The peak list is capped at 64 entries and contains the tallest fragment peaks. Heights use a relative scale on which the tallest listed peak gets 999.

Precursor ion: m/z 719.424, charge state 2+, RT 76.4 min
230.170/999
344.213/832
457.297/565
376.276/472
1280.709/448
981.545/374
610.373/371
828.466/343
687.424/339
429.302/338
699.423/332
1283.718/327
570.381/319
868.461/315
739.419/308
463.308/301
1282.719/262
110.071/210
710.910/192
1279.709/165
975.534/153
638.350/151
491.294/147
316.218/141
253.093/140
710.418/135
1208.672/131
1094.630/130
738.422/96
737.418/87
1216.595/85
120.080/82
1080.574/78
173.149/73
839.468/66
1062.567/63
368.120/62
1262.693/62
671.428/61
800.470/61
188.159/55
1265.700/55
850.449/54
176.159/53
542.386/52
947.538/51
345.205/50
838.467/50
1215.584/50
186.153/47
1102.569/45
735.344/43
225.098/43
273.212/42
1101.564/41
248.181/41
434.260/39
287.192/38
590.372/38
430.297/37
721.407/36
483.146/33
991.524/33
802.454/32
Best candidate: [+229.1629]-NILEEFSK[+229.1629] (0.99)
Mods: a TMT 6/10/11-plex tag on the N-terminus and a TMT 6/10/11-plex tag on K8
Elemental formula: C60[13C]8H110N12[15N]2O19
Monoisotopic mass: 1436.8281 Da
Explained intensity: 65%
Cleavages seen: 7 of 7
Neutral mass: 1436.833 Da
Termini: one end was not made by the enzyme
What each peak is:
230.170/999 cleaved tag
344.213/832 b(1)
457.297/565 b(2)
376.276/472 y(1)
1280.709/448 none
981.545/374 y(6)
610.373/371 y(3)
828.466/343 b(5)
687.424/339 none
429.302/338 a(2)
699.423/332 b(4)
1283.718/327 none
570.381/319 b(3)
868.461/315 y(5)
739.419/308 y(4)
463.308/301 y(2)
1282.719/262 none
110.071/210 none
710.910/192 precursor-NH3²⁺
1279.709/165 none
975.534/153 b(6)
638.350/151 none
491.294/147 none
316.218/141 a(1)
253.093/140 none
710.418/135 precursor-H2O²⁺
1208.672/131 none
1094.630/130 y(7)
738.422/96 none
737.418/87 none
1216.595/85 none
120.080/82 imm F
1080.574/78 none
173.149/73 none
839.468/66 none
1062.567/63 b(7)
368.120/62 none
1262.693/62 none
671.428/61 a(4)
800.470/61 a(5)
188.159/55 none
1265.700/55 none
850.449/54 y(5)-H2O
176.159/53 none
542.386/52 a(3)
947.538/51 a(6)
345.205/50 none
838.467/50 none
1215.584/50 none
186.153/47 none
1102.569/45 none
735.344/43 none
225.098/43 none
273.212/42 none
1101.564/41 none
248.181/41 none
434.260/39 none
287.192/38 none
590.372/38 none
430.297/37 none
721.407/36 y(4)-H2O
483.146/33 none
991.524/33 none
802.454/32 none

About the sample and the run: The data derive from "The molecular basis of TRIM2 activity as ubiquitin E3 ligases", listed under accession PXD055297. Species listed for the study: Homo sapiens and Mus musculus. Experimental condition: method: TMT isobaric labelling, high pH reversed-phase fractionation, nanoLC-MS/MS DDA; fraction: fraction 3. Digestion was done with trypsin. Fragment ions were generated by HCD.